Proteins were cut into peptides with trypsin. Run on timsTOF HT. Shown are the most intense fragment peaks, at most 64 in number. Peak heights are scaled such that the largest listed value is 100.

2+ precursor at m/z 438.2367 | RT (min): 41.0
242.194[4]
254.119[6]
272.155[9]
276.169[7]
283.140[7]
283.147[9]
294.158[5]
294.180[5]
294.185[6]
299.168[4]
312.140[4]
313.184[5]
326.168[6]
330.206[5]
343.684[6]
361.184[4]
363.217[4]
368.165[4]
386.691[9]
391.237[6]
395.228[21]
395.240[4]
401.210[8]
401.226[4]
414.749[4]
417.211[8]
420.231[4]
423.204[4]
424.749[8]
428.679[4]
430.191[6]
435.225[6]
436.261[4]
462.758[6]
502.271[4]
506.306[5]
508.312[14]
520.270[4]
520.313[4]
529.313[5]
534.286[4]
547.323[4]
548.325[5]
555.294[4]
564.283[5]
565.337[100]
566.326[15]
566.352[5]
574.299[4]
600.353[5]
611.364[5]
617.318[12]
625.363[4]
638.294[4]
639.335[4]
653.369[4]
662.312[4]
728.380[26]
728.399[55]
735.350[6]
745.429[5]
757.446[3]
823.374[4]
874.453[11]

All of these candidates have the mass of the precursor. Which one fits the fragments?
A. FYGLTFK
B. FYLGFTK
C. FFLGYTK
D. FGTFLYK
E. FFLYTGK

Option A.

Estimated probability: 99%
Matched peaks: 565.337 = y5, 728.399 = y6, 395.228 = y3, 508.312 = y4, 283.147 = a2, 276.169 = y2-H2O, 435.225 = int(YGLT), 564.283 = b5-H2O, 294.180 = y2, 547.323 = y5-H2O, 368.165 = b3